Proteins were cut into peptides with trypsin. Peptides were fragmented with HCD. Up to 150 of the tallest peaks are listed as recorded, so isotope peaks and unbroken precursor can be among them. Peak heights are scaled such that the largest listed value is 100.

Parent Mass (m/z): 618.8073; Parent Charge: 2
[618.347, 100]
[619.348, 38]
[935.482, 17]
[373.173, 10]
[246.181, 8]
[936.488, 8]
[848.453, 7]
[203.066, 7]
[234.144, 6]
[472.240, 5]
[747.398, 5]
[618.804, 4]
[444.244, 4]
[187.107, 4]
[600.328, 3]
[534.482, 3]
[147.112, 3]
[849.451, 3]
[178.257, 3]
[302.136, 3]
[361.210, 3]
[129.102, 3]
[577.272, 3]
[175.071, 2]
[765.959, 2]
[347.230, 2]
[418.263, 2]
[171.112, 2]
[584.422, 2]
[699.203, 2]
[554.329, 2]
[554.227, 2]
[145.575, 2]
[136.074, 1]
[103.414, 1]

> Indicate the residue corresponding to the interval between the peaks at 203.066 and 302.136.
The observed gap, 99.070, agrees with the residue mass of valine (V), 99.068.

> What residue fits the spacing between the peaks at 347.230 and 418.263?
The peaks are 71.033 apart, matching alanine (A) with residue mass 71.037.

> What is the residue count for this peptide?
Its length is 12 residues.

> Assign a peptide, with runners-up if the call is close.
SDVSTNNTAISK (99%)

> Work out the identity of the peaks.
147.112,y(1) +K
234.144,y(2) +S
347.230,y(3) +I
418.263,y(4) +A
747.398,y(7) +NNT
848.453,y(8) +T
935.482,y(9) +S
203.066,b(2) +SD
302.136,b(3) +V
129.102,y(1)-H2O
175.071,a(2)
618.804,p(2+)
187.107,int. VS
849.451,y(8) iso1
936.488,y(9) iso1

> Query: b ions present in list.
b2 and b3.